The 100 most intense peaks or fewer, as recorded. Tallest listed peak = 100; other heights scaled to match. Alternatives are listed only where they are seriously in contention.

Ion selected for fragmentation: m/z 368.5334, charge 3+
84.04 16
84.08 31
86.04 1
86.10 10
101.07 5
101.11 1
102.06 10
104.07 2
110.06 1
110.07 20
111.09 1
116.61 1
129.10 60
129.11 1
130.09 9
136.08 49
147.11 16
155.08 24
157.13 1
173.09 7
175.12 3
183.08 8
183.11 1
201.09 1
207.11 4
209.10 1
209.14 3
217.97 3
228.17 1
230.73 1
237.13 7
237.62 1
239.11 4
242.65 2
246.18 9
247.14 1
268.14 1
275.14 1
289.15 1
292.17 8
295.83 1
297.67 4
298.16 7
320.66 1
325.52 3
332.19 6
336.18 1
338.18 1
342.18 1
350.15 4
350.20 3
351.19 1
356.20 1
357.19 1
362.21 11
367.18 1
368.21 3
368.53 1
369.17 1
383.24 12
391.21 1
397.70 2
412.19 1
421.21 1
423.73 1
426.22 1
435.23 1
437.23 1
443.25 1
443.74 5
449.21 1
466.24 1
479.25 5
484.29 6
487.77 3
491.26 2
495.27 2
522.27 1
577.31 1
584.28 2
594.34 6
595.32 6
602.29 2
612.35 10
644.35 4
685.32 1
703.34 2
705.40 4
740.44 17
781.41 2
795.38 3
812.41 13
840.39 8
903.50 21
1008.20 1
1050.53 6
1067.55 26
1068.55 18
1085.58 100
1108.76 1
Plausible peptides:
  EAYKQTHVK (0.99)
Modified residues: none
Calculated monoisotopic mass: 1102.5771 Da
Error: +1.1 ppm
Intensity explained: 53%
Cleavages seen: 8 of 8
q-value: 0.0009
Organism: Homo sapiens
Measured neutral mass: 1102.578 Da
Order taken from the database: none
Identified fragments: y(1) +K at 147.11; y(2) +V at 246.18; y(3) +H at 383.24; y(4) +T at 484.29; y(4)^2 at 242.65; y(5) +Q at 612.35; y(6) +K at 740.44; y(7) +Y at 903.50; y(8)^2 +A at 487.77; y(8)^3 at 325.52; b(2) +EA at 201.09; b(8)^2 at 479.25; y(1)-H2O at 129.10; y(1)-NH3 at 130.09; y(2)-H2O at 228.17; y(5)-H2O at 594.34; y(5)-NH3 at 595.32; y(5)-H2O^2 at 297.67; y(5)-NH3^2 at 298.16; y(6)-NH3^2 at 362.21; y(7)-H2O^2 at 443.25; y(7)-NH3^2 at 443.74; b(2)-H2O at 183.08; b(4)-H2O^2 at 237.62; b(5)-H2O at 602.29; b(6)-H2O at 703.34; a(1) at 102.06; a(2) at 173.09; precursor^3 at 368.53; internal THV at 338.18; internal QTH at 367.18; internal QTHV at 466.24; internal KQTH at 495.27; imm K-NH3 at 84.08; imm Q at 101.07; imm K at 101.11; imm H at 110.07; imm Y at 136.08

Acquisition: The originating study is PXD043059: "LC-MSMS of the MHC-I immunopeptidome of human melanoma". Sample species: Homo sapiens. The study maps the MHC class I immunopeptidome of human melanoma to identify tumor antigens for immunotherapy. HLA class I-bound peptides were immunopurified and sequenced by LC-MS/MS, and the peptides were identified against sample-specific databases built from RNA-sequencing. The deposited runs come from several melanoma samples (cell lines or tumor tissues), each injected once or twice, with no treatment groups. Sample conditions: extract: MHC class I immunoprecipitated peptides. Note that the peptides were measured with no protease digestion. The experiment used orbitrap as its mass spectrometer.